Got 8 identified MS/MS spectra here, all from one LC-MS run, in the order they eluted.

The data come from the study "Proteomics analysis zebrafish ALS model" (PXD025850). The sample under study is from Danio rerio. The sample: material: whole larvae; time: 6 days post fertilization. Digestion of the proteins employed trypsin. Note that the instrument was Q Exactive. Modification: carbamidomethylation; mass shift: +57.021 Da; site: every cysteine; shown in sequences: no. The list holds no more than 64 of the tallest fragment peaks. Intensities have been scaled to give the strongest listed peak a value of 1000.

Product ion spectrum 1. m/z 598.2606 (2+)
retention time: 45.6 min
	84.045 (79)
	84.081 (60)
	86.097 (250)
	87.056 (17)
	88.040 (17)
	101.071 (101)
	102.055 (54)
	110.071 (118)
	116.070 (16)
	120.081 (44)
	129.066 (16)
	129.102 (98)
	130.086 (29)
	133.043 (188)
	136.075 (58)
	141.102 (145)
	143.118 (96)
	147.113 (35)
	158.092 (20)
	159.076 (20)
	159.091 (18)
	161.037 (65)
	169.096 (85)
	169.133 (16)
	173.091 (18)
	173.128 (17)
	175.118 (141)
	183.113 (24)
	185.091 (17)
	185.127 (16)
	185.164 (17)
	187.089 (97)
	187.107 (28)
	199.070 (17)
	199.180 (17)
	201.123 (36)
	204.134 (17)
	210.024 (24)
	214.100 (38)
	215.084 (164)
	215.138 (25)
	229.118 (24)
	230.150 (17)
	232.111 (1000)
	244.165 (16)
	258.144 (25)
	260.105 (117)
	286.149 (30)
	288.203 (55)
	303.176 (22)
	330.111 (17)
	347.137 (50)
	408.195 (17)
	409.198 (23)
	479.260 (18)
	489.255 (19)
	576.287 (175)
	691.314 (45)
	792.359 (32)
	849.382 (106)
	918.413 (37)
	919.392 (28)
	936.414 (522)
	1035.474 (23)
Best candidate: CVSGTDSWQR, 0.99
Elemental formula: C48H74N16O18S
Calculated monoisotopic mass: 1194.5088 Da
Backbone bonds with an ion: 9 of 9
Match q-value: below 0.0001
Protein's organism: Danio rerio
Neutral mass: 1194.507 Da
Residues the ladder does not order: none
Peak identities:
	84.045 (79) [Imm-Q-NH3]
	84.081 (60) [n/a]
	86.097 (250) [n/a]
	87.056 (17) [n/a]
	88.040 (17) [Imm-D]
	101.071 (101) [Imm-Q]
	102.055 (54) [n/a]
	110.071 (118) [n/a]
	116.070 (16) [n/a]
	120.081 (44) [n/a]
	129.066 (16) [n/a]
	129.102 (98) [n/a]
	130.086 (29) [n/a]
	133.043 (188) [a1]
	136.075 (58) [n/a]
	141.102 (145) [n/a]
	143.118 (96) [n/a]
	147.113 (35) [n/a]
	158.092 (20) [y1-NH3]
	159.076 (20) [internal GT]
	159.091 (18) [Imm-W]
	161.037 (65) [n/a]
	169.096 (85) [internal VS-H2O]
	169.133 (16) [n/a]
	173.091 (18) [n/a]
	173.128 (17) [n/a]
	175.118 (141) [y1]
	183.113 (24) [n/a]
	185.091 (17) [n/a]
	185.127 (16) [n/a]
	185.164 (17) [n/a]
	187.089 (97) [n/a]
	187.107 (28) [internal VS]
	199.070 (17) [n/a]
	199.180 (17) [n/a]
	201.123 (36) [n/a]
	204.134 (17) [n/a]
	210.024 (24) [n/a]
	214.100 (38) [n/a]
	215.084 (164) [n/a]
	215.138 (25) [n/a]
	229.118 (24) [n/a]
	230.150 (17) [n/a]
	232.111 (1000) [a2]
	244.165 (16) [n/a]
	258.144 (25) [n/a]
	260.105 (117) [b2]
	286.149 (30) [y2-NH3]
	288.203 (55) [n/a]
	303.176 (22) [y2]
	330.111 (17) [n/a]
	347.137 (50) [b3]
	408.195 (17) [n/a]
	409.198 (23) [n/a]
	479.260 (18) [n/a]
	489.255 (19) [y3]
	576.287 (175) [y4]
	691.314 (45) [y5]
	792.359 (32) [y6]
	849.382 (106) [y7]
	918.413 (37) [n/a]
	919.392 (28) [y8-NH3]
	936.414 (522) [y8]
	1035.474 (23) [y9]

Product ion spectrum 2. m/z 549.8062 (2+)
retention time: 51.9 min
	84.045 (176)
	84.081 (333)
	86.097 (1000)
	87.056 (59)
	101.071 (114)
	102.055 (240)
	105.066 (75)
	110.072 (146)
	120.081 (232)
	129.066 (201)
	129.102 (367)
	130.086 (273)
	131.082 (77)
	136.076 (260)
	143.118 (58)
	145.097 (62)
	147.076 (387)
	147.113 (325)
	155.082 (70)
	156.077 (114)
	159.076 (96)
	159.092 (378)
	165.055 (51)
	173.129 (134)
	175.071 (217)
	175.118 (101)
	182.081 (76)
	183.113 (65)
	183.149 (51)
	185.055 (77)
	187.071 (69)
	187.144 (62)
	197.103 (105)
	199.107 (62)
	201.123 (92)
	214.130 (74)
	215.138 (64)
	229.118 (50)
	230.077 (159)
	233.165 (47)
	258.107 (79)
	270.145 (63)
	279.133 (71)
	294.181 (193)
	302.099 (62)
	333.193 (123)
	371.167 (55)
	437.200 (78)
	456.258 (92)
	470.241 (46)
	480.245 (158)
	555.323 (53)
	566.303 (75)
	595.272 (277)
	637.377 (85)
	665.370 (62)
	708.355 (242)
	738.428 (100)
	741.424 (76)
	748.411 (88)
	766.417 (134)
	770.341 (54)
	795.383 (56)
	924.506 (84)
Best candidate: GRPAPSVTWK, 0.99
Elemental formula: C50H79N15O13
Calculated monoisotopic mass: 1097.5982 Da
Backbone bonds with an ion: 5 of 9
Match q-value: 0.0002
Protein's organism: Danio rerio
Neutral mass: 1097.598 Da
Residues the ladder does not order: G1-R2, P3-S6
Peak identities:
	84.045 (176) [n/a]
	84.081 (333) [Imm-K-NH3]
	86.097 (1000) [n/a]
	87.056 (59) [n/a]
	101.071 (114) [n/a]
	102.055 (240) [n/a]
	105.066 (75) [n/a]
	110.072 (146) [n/a]
	120.081 (232) [n/a]
	129.066 (201) [n/a]
	129.102 (367) [y1-H2O]
	130.086 (273) [y1-NH3]
	131.082 (77) [n/a]
	136.076 (260) [n/a]
	143.118 (58) [n/a]
	145.097 (62) [n/a]
	147.076 (387) [n/a]
	147.113 (325) [y1]
	155.082 (70) [n/a]
	156.077 (114) [n/a]
	159.076 (96) [n/a]
	159.092 (378) [Imm-W]
	165.055 (51) [n/a]
	173.129 (134) [n/a]
	175.071 (217) [n/a]
	175.118 (101) [n/a]
	182.081 (76) [n/a]
	183.113 (65) [n/a]
	183.149 (51) [n/a]
	185.055 (77) [n/a]
	187.071 (69) [n/a]
	187.144 (62) [n/a]
	197.103 (105) [b2-NH3]
	199.107 (62) [n/a]
	201.123 (92) [n/a]
	214.130 (74) [b2]
	215.138 (64) [n/a]
	229.118 (50) [n/a]
	230.077 (159) [n/a]
	233.165 (47) [n/a]
	258.107 (79) [n/a]
	270.145 (63) [n/a]
	279.133 (71) [n/a]
	294.181 (193) [n/a]
	302.099 (62) [n/a]
	333.193 (123) [y2]
	371.167 (55) [n/a]
	437.200 (78) [n/a]
	456.258 (92) [n/a]
	470.241 (46) [n/a]
	480.245 (158) [n/a]
	555.323 (53) [n/a]
	566.303 (75) [b6]
	595.272 (277) [n/a]
	637.377 (85) [a7]
	665.370 (62) [b7]
	708.355 (242) [n/a]
	738.428 (100) [a8]
	741.424 (76) [n/a]
	748.411 (88) [b8-H2O]
	766.417 (134) [b8]
	770.341 (54) [n/a]
	795.383 (56) [n/a]
	924.506 (84) [n/a]

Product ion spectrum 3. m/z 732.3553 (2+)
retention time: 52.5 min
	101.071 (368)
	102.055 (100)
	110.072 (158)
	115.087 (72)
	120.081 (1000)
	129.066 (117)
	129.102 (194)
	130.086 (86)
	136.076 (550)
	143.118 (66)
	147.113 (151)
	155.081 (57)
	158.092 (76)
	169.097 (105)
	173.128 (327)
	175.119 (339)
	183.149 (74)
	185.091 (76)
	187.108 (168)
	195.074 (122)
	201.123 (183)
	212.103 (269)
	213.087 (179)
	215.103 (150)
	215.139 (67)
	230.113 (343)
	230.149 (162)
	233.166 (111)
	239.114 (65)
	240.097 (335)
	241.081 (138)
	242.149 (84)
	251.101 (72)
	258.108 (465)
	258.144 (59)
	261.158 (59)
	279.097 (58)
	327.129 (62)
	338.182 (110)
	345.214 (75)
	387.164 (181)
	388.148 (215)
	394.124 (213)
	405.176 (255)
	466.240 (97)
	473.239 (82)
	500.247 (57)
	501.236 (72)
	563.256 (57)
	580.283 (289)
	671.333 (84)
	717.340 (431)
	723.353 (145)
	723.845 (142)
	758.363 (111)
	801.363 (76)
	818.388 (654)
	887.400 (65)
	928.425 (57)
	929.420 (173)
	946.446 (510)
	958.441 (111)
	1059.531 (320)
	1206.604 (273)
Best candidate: QEFLQTHNQYR, 0.99
Elemental formula: C64H94N20O20
Calculated monoisotopic mass: 1462.6953 Da
Backbone bonds with an ion: 9 of 10
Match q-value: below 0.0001
Protein's organism: Danio rerio
Neutral mass: 1462.696 Da
Residues the ladder does not order: Q1-E2
Peak identities:
	101.071 (368) [a1]
	102.055 (100) [Imm-E]
	110.072 (158) [Imm-H]
	115.087 (72) [n/a]
	120.081 (1000) [Imm-F]
	129.066 (117) [n/a]
	129.102 (194) [n/a]
	130.086 (86) [n/a]
	136.076 (550) [Imm-Y]
	143.118 (66) [n/a]
	147.113 (151) [n/a]
	155.081 (57) [n/a]
	158.092 (76) [y1-NH3]
	169.097 (105) [n/a]
	173.128 (327) [n/a]
	175.119 (339) [y1]
	183.149 (74) [n/a]
	185.091 (76) [n/a]
	187.108 (168) [n/a]
	195.074 (122) [n/a]
	201.123 (183) [n/a]
	212.103 (269) [n/a]
	213.087 (179) [n/a]
	215.103 (150) [n/a]
	215.139 (67) [n/a]
	230.113 (343) [a2]
	230.149 (162) [n/a]
	233.166 (111) [internal FL-CO]
	239.114 (65) [internal TH]
	240.097 (335) [b2-H2O]
	241.081 (138) [b2-NH3]
	242.149 (84) [internal LQ]
	251.101 (72) [n/a]
	258.108 (465) [b2]
	258.144 (59) [n/a]
	261.158 (59) [internal FL]
	279.097 (58) [n/a]
	327.129 (62) [n/a]
	338.182 (110) [y2]
	345.214 (75) [n/a]
	387.164 (181) [b3-H2O]
	388.148 (215) [b3-NH3]
	394.124 (213) [n/a]
	405.176 (255) [b3]
	466.240 (97) [y3]
	473.239 (82) [n/a]
	500.247 (57) [b4-H2O]
	501.236 (72) [b4-NH3]
	563.256 (57) [y4-NH3]
	580.283 (289) [y4]
	671.333 (84) [n/a]
	717.340 (431) [y5]
	723.353 (145) [parent-H2O++]
	723.845 (142) [parent-NH3++]
	758.363 (111) [n/a]
	801.363 (76) [y6-NH3]
	818.388 (654) [y6]
	887.400 (65) [n/a]
	928.425 (57) [n/a]
	929.420 (173) [y7-NH3]
	946.446 (510) [y7]
	958.441 (111) [n/a]
	1059.531 (320) [y8]
	1206.604 (273) [y9]

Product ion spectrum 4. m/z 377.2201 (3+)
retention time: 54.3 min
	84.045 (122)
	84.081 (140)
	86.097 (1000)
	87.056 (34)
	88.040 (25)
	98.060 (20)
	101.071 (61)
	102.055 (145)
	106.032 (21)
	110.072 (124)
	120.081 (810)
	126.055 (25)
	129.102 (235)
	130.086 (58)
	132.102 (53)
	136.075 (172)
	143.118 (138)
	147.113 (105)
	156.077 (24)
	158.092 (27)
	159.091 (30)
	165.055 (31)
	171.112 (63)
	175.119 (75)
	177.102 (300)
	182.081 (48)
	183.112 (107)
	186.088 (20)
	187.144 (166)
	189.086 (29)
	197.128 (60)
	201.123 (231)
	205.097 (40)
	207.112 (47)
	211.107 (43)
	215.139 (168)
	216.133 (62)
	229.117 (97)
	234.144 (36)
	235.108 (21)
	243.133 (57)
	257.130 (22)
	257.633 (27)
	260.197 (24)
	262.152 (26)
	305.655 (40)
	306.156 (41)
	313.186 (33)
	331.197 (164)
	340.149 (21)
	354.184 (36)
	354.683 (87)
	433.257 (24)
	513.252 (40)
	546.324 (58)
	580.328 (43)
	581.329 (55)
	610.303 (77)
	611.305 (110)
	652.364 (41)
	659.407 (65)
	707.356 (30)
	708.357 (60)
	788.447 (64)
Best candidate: LEVELSKPSK, 0.99
Elemental formula: C50H88N12O17
Calculated monoisotopic mass: 1128.6390 Da
Backbone bonds with an ion: 7 of 9
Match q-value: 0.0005
Protein's organism: Danio rerio
Neutral mass: 1128.638 Da
Residues the ladder does not order: L1-E2, S6-K7
Peak identities:
	84.045 (122) [Imm-E-H2O]
	84.081 (140) [Imm-K-NH3]
	86.097 (1000) [Imm-L/I]
	87.056 (34) [n/a]
	88.040 (25) [n/a]
	98.060 (20) [n/a]
	101.071 (61) [n/a]
	102.055 (145) [Imm-E]
	106.032 (21) [n/a]
	110.072 (124) [n/a]
	120.081 (810) [n/a]
	126.055 (25) [n/a]
	129.102 (235) [y1-H2O]
	130.086 (58) [y1-NH3]
	132.102 (53) [n/a]
	136.075 (172) [n/a]
	143.118 (138) [n/a]
	147.113 (105) [y1]
	156.077 (24) [n/a]
	158.092 (27) [n/a]
	159.091 (30) [n/a]
	165.055 (31) [n/a]
	171.112 (63) [n/a]
	175.119 (75) [n/a]
	177.102 (300) [n/a]
	182.081 (48) [n/a]
	183.112 (107) [n/a]
	186.088 (20) [n/a]
	187.144 (166) [n/a]
	189.086 (29) [n/a]
	197.128 (60) [n/a]
	201.123 (231) [n/a]
	205.097 (40) [n/a]
	207.112 (47) [n/a]
	211.107 (43) [n/a]
	215.139 (168) [a2]
	216.133 (62) [y2-H2O]
	229.117 (97) [n/a]
	234.144 (36) [y2]
	235.108 (21) [n/a]
	243.133 (57) [b2]
	257.130 (22) [n/a]
	257.633 (27) [n/a]
	260.197 (24) [n/a]
	262.152 (26) [n/a]
	305.655 (40) [n/a]
	306.156 (41) [n/a]
	313.186 (33) [y3-H2O]
	331.197 (164) [y3]
	340.149 (21) [n/a]
	354.184 (36) [n/a]
	354.683 (87) [n/a]
	433.257 (24) [n/a]
	513.252 (40) [n/a]
	546.324 (58) [y5]
	580.328 (43) [n/a]
	581.329 (55) [n/a]
	610.303 (77) [n/a]
	611.305 (110) [n/a]
	652.364 (41) [n/a]
	659.407 (65) [y6]
	707.356 (30) [n/a]
	708.357 (60) [n/a]
	788.447 (64) [y7]

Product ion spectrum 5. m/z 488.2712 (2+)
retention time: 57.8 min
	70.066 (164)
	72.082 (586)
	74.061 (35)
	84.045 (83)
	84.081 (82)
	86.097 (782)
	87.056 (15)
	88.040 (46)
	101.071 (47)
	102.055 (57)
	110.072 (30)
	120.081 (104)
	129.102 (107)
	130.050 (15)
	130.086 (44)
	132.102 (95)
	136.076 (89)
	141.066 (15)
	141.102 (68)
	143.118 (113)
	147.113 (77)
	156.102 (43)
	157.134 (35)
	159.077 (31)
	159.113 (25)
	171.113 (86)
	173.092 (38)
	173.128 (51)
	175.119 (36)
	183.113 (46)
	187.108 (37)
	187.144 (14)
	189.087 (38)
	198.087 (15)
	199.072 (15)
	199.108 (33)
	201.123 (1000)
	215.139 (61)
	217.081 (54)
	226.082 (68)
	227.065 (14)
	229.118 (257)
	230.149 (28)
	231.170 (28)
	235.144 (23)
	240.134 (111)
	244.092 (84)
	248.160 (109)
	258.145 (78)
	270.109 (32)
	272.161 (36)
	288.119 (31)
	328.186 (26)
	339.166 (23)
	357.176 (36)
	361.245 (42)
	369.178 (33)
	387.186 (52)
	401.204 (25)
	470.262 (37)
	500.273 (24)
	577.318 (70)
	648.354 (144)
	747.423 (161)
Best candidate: DIVASEITK, 0.99
Elemental formula: C42H74N10O16
Calculated monoisotopic mass: 974.5284 Da
Backbone bonds with an ion: 6 of 8
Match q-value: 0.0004
Protein's organism: Danio rerio
Neutral mass: 974.528 Da
Residues the ladder does not order: D1-I2, S5-E6
Peak identities:
	70.066 (164) [n/a]
	72.082 (586) [Imm-V]
	74.061 (35) [Imm-T]
	84.045 (83) [Imm-E-H2O]
	84.081 (82) [Imm-K-NH3]
	86.097 (782) [Imm-L/I]
	87.056 (15) [n/a]
	88.040 (46) [a1]
	101.071 (47) [n/a]
	102.055 (57) [Imm-E]
	110.072 (30) [n/a]
	120.081 (104) [n/a]
	129.102 (107) [y1-H2O]
	130.050 (15) [n/a]
	130.086 (44) [y1-NH3]
	132.102 (95) [n/a]
	136.076 (89) [n/a]
	141.066 (15) [internal AS-H2O]
	141.102 (68) [n/a]
	143.118 (113) [internal VA-CO]
	147.113 (77) [y1]
	156.102 (43) [n/a]
	157.134 (35) [n/a]
	159.077 (31) [internal AS]
	159.113 (25) [n/a]
	171.113 (86) [internal VA]
	173.092 (38) [n/a]
	173.128 (51) [n/a]
	175.119 (36) [n/a]
	183.113 (46) [n/a]
	187.108 (37) [n/a]
	187.144 (14) [internal IT-CO]
	189.087 (38) [internal SE-CO]
	198.087 (15) [n/a]
	199.072 (15) [internal SE-H2O]
	199.108 (33) [n/a]
	201.123 (1000) [a2]
	215.139 (61) [internal IT]
	217.081 (54) [internal SE]
	226.082 (68) [n/a]
	227.065 (14) [n/a]
	229.118 (257) [b2]
	230.149 (28) [y2-H2O]
	231.170 (28) [n/a]
	235.144 (23) [n/a]
	240.134 (111) [internal VAS-H2O]
	244.092 (84) [n/a]
	248.160 (109) [y2]
	258.145 (78) [internal VAS]
	270.109 (32) [internal ASE-H2O]
	272.161 (36) [n/a]
	288.119 (31) [internal ASE]
	328.186 (26) [b3]
	339.166 (23) [n/a]
	357.176 (36) [n/a]
	361.245 (42) [y3]
	369.178 (33) [n/a]
	387.186 (52) [internal VASE]
	401.204 (25) [internal ASEI]
	470.262 (37) [n/a]
	500.273 (24) [n/a]
	577.318 (70) [y5]
	648.354 (144) [y6]
	747.423 (161) [y7]

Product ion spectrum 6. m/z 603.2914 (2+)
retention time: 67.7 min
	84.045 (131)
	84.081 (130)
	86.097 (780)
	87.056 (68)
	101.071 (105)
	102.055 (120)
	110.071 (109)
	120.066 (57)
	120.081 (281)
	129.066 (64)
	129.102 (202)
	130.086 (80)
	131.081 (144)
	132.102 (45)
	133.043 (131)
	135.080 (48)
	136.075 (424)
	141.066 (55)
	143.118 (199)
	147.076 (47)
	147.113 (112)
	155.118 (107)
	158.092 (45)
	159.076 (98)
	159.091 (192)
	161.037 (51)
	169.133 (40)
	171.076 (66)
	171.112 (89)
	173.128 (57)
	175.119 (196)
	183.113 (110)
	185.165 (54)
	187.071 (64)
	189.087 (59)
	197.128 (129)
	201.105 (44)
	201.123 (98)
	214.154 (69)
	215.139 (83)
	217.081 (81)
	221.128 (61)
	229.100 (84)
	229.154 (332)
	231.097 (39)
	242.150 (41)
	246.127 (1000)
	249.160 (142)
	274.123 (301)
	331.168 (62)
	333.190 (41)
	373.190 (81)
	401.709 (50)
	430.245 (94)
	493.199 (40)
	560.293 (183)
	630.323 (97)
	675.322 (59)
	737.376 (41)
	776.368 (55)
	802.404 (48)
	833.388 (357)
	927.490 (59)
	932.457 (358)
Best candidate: CLVGTDAWQR, 0.99
Elemental formula: C51H80N16O16S
Calculated monoisotopic mass: 1204.5659 Da
Backbone bonds with an ion: 6 of 9
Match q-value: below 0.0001
Protein's organism: Danio rerio
Neutral mass: 1204.568 Da
Residues the ladder does not order: C1-L2, A7-Q9
Peak identities:
	84.045 (131) [Imm-Q-NH3]
	84.081 (130) [n/a]
	86.097 (780) [Imm-L/I]
	87.056 (68) [n/a]
	101.071 (105) [Imm-Q]
	102.055 (120) [n/a]
	110.071 (109) [n/a]
	120.066 (57) [n/a]
	120.081 (281) [n/a]
	129.066 (64) [n/a]
	129.102 (202) [n/a]
	130.086 (80) [n/a]
	131.081 (144) [internal GT-CO]
	132.102 (45) [n/a]
	133.043 (131) [a1]
	135.080 (48) [n/a]
	136.075 (424) [n/a]
	141.066 (55) [internal GT-H2O]
	143.118 (199) [n/a]
	147.076 (47) [n/a]
	147.113 (112) [n/a]
	155.118 (107) [n/a]
	158.092 (45) [y1-NH3]
	159.076 (98) [internal GT]
	159.091 (192) [Imm-W]
	161.037 (51) [n/a]
	169.133 (40) [n/a]
	171.076 (66) [n/a]
	171.112 (89) [n/a]
	173.128 (57) [n/a]
	175.119 (196) [y1]
	183.113 (110) [n/a]
	185.165 (54) [n/a]
	187.071 (64) [internal DA]
	189.087 (59) [internal TD-CO]
	197.128 (129) [n/a]
	201.105 (44) [n/a]
	201.123 (98) [n/a]
	214.154 (69) [n/a]
	215.139 (83) [n/a]
	217.081 (81) [internal TD]
	221.128 (61) [n/a]
	229.100 (84) [n/a]
	229.154 (332) [n/a]
	231.097 (39) [n/a]
	242.150 (41) [n/a]
	246.127 (1000) [a2]
	249.160 (142) [n/a]
	274.123 (301) [b2]
	331.168 (62) [n/a]
	333.190 (41) [n/a]
	373.190 (81) [b3]
	401.709 (50) [n/a]
	430.245 (94) [n/a]
	493.199 (40) [n/a]
	560.293 (183) [y4]
	630.323 (97) [n/a]
	675.322 (59) [y5]
	737.376 (41) [n/a]
	776.368 (55) [y6]
	802.404 (48) [n/a]
	833.388 (357) [y7]
	927.490 (59) [n/a]
	932.457 (358) [y8]

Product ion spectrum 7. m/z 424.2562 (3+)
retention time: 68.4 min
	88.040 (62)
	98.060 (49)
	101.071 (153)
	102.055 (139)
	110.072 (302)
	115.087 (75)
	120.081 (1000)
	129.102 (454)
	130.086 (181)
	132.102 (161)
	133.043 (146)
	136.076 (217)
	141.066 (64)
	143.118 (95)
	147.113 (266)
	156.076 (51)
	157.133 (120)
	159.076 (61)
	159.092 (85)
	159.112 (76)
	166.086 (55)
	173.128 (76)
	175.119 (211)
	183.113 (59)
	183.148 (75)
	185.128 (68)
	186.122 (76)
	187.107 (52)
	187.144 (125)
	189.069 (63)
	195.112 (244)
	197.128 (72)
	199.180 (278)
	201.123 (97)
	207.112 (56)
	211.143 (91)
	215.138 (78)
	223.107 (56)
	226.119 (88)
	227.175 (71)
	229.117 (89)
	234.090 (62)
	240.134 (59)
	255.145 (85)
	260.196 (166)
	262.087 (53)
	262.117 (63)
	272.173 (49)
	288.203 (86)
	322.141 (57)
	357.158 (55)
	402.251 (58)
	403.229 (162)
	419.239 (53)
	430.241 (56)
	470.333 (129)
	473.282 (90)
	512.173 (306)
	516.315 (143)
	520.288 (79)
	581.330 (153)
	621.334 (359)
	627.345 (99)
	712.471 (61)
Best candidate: CTLAINKPILK, 0.90
Elemental formula: C57H103N15O15S
Calculated monoisotopic mass: 1269.7479 Da
Backbone bonds with an ion: 6 of 10
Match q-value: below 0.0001
Protein's organism: Danio rerio
Neutral mass: 1269.747 Da
Residues the ladder does not order: C1-T2, L3-I5, N6-K7
Peak identities:
	88.040 (62) [n/a]
	98.060 (49) [n/a]
	101.071 (153) [n/a]
	102.055 (139) [n/a]
	110.072 (302) [n/a]
	115.087 (75) [n/a]
	120.081 (1000) [n/a]
	129.102 (454) [y1-H2O]
	130.086 (181) [y1-NH3]
	132.102 (161) [n/a]
	133.043 (146) [a1]
	136.076 (217) [n/a]
	141.066 (64) [n/a]
	143.118 (95) [n/a]
	147.113 (266) [y1]
	156.076 (51) [n/a]
	157.133 (120) [n/a]
	159.076 (61) [n/a]
	159.092 (85) [n/a]
	159.112 (76) [n/a]
	166.086 (55) [n/a]
	173.128 (76) [n/a]
	175.119 (211) [n/a]
	183.113 (59) [n/a]
	183.148 (75) [n/a]
	185.128 (68) [n/a]
	186.122 (76) [n/a]
	187.107 (52) [n/a]
	187.144 (125) [y3++]
	189.069 (63) [n/a]
	195.112 (244) [n/a]
	197.128 (72) [n/a]
	199.180 (278) [n/a]
	201.123 (97) [n/a]
	207.112 (56) [n/a]
	211.143 (91) [n/a]
	215.138 (78) [n/a]
	223.107 (56) [n/a]
	226.119 (88) [n/a]
	227.175 (71) [n/a]
	229.117 (89) [n/a]
	234.090 (62) [a2]
	240.134 (59) [n/a]
	255.145 (85) [n/a]
	260.196 (166) [y2]
	262.087 (53) [b2]
	262.117 (63) [n/a]
	272.173 (49) [n/a]
	288.203 (86) [n/a]
	322.141 (57) [n/a]
	357.158 (55) [b3-H2O]
	402.251 (58) [n/a]
	403.229 (162) [n/a]
	419.239 (53) [n/a]
	430.241 (56) [n/a]
	470.333 (129) [y4]
	473.282 (90) [n/a]
	512.173 (306) [n/a]
	516.315 (143) [n/a]
	520.288 (79) [n/a]
	581.330 (153) [n/a]
	621.334 (359) [n/a]
	627.345 (99) [n/a]
	712.471 (61) [y6]

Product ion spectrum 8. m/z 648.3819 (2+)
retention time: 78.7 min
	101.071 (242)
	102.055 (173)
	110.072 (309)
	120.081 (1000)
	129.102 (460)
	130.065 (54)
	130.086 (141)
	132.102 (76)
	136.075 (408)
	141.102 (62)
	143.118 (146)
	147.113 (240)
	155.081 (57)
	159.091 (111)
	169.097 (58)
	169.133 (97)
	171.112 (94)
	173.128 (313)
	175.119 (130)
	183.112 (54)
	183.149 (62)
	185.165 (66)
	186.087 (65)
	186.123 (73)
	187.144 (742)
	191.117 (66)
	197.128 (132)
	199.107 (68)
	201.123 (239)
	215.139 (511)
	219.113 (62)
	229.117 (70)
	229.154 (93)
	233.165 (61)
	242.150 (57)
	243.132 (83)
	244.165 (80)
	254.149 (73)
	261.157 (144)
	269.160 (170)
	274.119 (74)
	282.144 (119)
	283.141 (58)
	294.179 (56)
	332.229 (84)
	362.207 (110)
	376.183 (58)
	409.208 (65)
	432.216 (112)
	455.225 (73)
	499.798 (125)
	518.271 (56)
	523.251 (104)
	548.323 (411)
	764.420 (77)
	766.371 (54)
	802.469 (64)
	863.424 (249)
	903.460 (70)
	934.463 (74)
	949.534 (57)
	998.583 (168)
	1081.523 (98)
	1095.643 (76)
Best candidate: SLPPVLELDGKK, 0.90
Elemental formula: C59H102N14O18
Calculated monoisotopic mass: 1294.7497 Da
Backbone bonds with an ion: 5 of 11
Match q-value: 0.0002
Protein's organism: Danio rerio
Neutral mass: 1294.749 Da
Residues the ladder does not order: S1-L2, P4-V5, L6-D9, G10-K11
Peak identities:
	101.071 (242) [n/a]
	102.055 (173) [Imm-E]
	110.072 (309) [n/a]
	120.081 (1000) [n/a]
	129.102 (460) [y1-H2O]
	130.065 (54) [n/a]
	130.086 (141) [y1-NH3]
	132.102 (76) [n/a]
	136.075 (408) [n/a]
	141.102 (62) [n/a]
	143.118 (146) [n/a]
	147.113 (240) [y1]
	155.081 (57) [n/a]
	159.091 (111) [n/a]
	169.097 (58) [n/a]
	169.133 (97) [n/a]
	171.112 (94) [n/a]
	173.128 (313) [a2]
	175.119 (130) [n/a]
	183.112 (54) [b2-H2O]
	183.149 (62) [n/a]
	185.165 (66) [n/a]
	186.087 (65) [n/a]
	186.123 (73) [n/a]
	187.144 (742) [n/a]
	191.117 (66) [n/a]
	197.128 (132) [n/a]
	199.107 (68) [n/a]
	201.123 (239) [b2]
	215.139 (511) [n/a]
	219.113 (62) [n/a]
	229.117 (70) [n/a]
	229.154 (93) [n/a]
	233.165 (61) [n/a]
	242.150 (57) [n/a]
	243.132 (83) [n/a]
	244.165 (80) [n/a]
	254.149 (73) [n/a]
	261.157 (144) [n/a]
	269.160 (170) [n/a]
	274.119 (74) [n/a]
	282.144 (119) [n/a]
	283.141 (58) [n/a]
	294.179 (56) [n/a]
	332.229 (84) [y3]
	362.207 (110) [n/a]
	376.183 (58) [n/a]
	409.208 (65) [n/a]
	432.216 (112) [n/a]
	455.225 (73) [n/a]
	499.798 (125) [y9++]
	518.271 (56) [n/a]
	523.251 (104) [n/a]
	548.323 (411) [y10++]
	764.420 (77) [n/a]
	766.371 (54) [n/a]
	802.469 (64) [y7]
	863.424 (249) [n/a]
	903.460 (70) [n/a]
	934.463 (74) [n/a]
	949.534 (57) [n/a]
	998.583 (168) [y9]
	1081.523 (98) [n/a]
	1095.643 (76) [y10]